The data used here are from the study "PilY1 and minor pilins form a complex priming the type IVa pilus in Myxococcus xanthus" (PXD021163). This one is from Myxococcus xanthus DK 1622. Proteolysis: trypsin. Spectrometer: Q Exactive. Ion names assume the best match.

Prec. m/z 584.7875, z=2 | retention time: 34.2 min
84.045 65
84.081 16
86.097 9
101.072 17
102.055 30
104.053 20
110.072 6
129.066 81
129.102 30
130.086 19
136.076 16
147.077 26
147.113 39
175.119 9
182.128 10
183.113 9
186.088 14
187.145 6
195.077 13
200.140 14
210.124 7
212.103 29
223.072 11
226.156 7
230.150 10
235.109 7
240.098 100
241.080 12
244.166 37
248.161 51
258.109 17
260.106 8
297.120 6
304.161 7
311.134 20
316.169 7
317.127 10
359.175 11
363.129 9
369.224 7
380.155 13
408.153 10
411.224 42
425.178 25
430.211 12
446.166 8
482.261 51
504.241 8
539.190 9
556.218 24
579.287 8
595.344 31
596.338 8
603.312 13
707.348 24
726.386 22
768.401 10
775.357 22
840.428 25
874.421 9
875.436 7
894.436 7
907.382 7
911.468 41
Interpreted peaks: y1 +K (147.113), y2 +T (248.161), y3 +Y (411.224), y4 +A (482.261), y5 +L (595.344), y6 +M (726.386), y7 +N (840.428), y8 +A (911.468), b2 +EQ (258.109), y1-H2O (129.102), y1-NH3 (130.086), y2-H2O (230.150), y8-NH3 (894.436), b2-H2O (240.098), b2-NH3 (241.080), b3-H2O (311.134), b4-H2O (425.178), b5-H2O (556.218), a1 (102.055), int. AN (186.088), int. AY (235.109), int. MLA (316.169), int. ANM (317.127), int. NML (359.175), int. ANML (430.211), immonium E-H2O (84.045), immonium K-NH3 (84.081), immonium L/I (86.097), immonium Q (101.072), immonium M (104.053), immonium Y (136.076)
Best hit: EQANMLAYTK
Reliability: 0.99
Elemental formula: C50H81N13O17S | Calculated monoisotopic mass: 1167.5594 Da | Error: +0.9 ppm | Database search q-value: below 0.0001 | Residues the ladder does not order: E1-Q2